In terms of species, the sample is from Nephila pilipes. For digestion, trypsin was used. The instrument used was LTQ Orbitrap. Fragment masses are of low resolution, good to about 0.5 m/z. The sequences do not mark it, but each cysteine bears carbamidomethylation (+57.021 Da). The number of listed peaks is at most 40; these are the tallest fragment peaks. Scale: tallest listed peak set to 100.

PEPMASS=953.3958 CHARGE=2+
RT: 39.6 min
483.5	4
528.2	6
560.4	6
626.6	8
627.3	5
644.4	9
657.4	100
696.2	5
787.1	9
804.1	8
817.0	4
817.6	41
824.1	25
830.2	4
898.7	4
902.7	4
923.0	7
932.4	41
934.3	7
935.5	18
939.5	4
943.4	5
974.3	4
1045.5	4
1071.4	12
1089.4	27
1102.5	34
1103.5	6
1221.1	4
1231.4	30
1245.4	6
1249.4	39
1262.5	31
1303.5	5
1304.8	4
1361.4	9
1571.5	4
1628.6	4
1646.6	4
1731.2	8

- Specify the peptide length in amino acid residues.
  Peptide length = 17 residues.

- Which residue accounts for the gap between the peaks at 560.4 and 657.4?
  The interval measures 97.0 and matches proline (P), residue mass 97.1.

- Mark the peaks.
  657.4 -> y(5), 817.6 -> y(6), 932.4 -> y(7), 1249.4 -> b(12), 1102.5 -> y(9), 1262.5 -> y(10), 1231.4 -> b(12)-H2O, 1089.4 -> b(11), 824.1 -> y(15)²⁺, 1071.4 -> b(11)-H2O, 1361.4 -> y(11), 644.4 -> b(7), 787.1 -> b(8)-NH3, 804.1 -> b(8), 528.2 -> b(6)-NH3, 1103.5 -> y(9) 13C, 1245.4 -> y(10)-NH3, 560.4 -> y(4), 1628.6 -> y(15)-H2O, 1045.5 -> y(8), 974.3 -> b(10), 1646.6 -> y(15)

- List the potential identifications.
  VCGGGNVCGIDCPPQCR, probability 0.99

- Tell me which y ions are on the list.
  y4, y5, y6, y7, y8, y9, y10, y11 and y15.

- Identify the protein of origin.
  Spider silk-constituting element SpiCE-NMa2A5 (SpiCE-NMa2A5, A0A8X6USZ9), residues 77 to 93.

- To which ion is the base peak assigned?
  You are looking at y(5) at m/z 657.4, which corresponds to the last 5 residues (PPQCR), charge 1+.